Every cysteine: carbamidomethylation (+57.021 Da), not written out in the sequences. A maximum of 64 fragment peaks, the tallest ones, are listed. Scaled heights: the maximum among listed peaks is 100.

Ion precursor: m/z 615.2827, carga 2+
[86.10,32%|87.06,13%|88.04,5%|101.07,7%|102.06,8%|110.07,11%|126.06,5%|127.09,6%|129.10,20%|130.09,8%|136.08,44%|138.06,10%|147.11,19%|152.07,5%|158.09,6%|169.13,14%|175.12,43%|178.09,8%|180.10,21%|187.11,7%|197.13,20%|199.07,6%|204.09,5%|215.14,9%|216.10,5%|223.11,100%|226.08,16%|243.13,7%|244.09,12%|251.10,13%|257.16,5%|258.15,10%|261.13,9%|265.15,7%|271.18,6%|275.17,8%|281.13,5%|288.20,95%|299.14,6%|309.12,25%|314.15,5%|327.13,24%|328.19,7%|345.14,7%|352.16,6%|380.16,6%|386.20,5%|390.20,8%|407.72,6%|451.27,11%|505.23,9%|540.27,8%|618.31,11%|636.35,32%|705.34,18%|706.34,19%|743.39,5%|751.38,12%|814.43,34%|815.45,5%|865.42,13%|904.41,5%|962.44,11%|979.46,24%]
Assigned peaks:
y1 +R	175.12
y2 +I	288.20
y3 +Y	451.27
y5 +GQ	636.35
y6 +D	751.38
y7 +N	865.42
y8 +N	979.46
b2 +SY	251.10
y1-NH3	158.09
y2-NH3	271.18
y8-NH3	962.44
a2	223.11
imm(L/I)	86.10
imm(N)	87.06
imm(D)	88.04
imm(Q)	101.07
imm(Y)	136.08
Best candidate: SYNNDGQYIR [confident, 99%]
Matched intensity: 49%; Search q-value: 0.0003; Protein match: Cyclin-Y (cyy-1, P34624); Organism: Caenorhabditis elegans; Measured neutral mass: 1228.551 Da; Order not fixed by the main ion series: S1-Y2, G6-Q7
Likely interfering peptide: ENTAPVIDDQK (2+, m/z 615.31): y1 147.11, b2 244.09, y2 275.17, b3 345.14, y3 390.20, y4 505.23, y5 618.31, y7 814.43

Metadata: Species in the dataset: Caenorhabditis elegans and Homo sapiens. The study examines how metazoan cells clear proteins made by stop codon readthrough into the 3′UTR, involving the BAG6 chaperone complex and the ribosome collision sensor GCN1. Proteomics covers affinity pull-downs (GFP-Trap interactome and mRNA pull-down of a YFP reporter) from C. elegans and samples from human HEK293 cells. The peptides result from digestion with trypsin. The instrument was Q Exactive HF, and the fragmentation method was HCD.